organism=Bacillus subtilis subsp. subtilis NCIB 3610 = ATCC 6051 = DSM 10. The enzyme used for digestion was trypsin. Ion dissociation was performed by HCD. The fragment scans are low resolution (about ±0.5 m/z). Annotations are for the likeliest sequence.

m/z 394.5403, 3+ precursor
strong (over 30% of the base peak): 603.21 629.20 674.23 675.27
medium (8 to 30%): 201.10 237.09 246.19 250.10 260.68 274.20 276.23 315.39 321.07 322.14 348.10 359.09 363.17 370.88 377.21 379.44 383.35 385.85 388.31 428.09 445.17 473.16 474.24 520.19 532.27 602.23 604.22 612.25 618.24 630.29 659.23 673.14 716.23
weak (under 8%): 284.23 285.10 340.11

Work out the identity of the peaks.
274.20 is y2+ +VR; 388.31 is y3+ +N; 445.17 is y4+ +G; 532.27 is y5+ +S; 629.20 is y6+ +P; 315.39 is y6++; 379.44 is y7++ +K; 250.10 is a2+; 630.29 is y6+ isotope

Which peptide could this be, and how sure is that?
1) NYFKPSGNVR (confident)